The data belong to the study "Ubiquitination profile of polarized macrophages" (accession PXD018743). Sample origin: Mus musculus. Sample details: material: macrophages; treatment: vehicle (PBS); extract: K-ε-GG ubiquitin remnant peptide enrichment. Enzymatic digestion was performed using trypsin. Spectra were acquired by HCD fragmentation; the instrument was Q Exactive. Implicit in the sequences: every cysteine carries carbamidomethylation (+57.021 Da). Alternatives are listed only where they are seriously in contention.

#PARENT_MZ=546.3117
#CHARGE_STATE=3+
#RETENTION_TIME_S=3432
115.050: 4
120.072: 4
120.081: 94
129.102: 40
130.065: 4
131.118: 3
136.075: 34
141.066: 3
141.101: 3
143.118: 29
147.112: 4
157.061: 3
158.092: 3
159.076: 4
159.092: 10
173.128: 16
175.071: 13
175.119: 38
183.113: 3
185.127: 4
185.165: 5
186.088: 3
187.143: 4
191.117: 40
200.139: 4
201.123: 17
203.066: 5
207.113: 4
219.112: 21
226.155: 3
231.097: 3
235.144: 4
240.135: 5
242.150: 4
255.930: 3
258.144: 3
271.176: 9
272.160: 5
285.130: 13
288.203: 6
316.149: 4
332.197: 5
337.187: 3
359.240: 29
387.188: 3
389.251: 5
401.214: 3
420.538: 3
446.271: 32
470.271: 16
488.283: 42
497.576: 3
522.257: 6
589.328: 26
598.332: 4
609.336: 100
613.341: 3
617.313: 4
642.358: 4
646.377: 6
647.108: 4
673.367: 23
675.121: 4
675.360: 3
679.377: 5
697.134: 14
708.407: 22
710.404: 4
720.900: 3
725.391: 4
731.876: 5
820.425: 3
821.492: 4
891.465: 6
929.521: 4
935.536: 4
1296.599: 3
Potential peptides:
  AFLQK(gg)NLVYGTIR, 0.99
PTMs: a diglycine remnant of ubiquitin on K5; Molecular formula: C75H121N21O20; Monoisotopic mass: 1635.9097 Da; Explained intensity: 52%; Cleavages seen: 10 of 12; Protein match: Protein mono-ADP-ribosyltransferase PARP12 (Parp12, Q8BZ20); Residues: 452-464; Taxon: Mus musculus; Measured neutral mass: 1635.913 Da; Stretches of unproven order: A1-F2, Q4-K5
Marked peaks: Imm-F = 120.081 | Imm-Y = 136.075 | int. GT-H2O = 141.066 | y1-NH3 = 158.092 | int. GT = 159.076 | y1 = 175.119 | a2 = 191.117 | b2 = 219.112 | int. LQ = 242.150 | y2-NH3 = 271.176 | int. GTI = 272.160 | y2 = 288.203 | b3 = 332.197 | y3 = 389.251 | y4 = 446.271 | int. K(gg)NL = 470.271 | int. LQK(gg)N = 598.332 | y5 = 609.336 | b11²⁺ = 675.360 | y6 = 708.407 | y7 = 821.492 | b7 = 929.521 | y8 = 935.536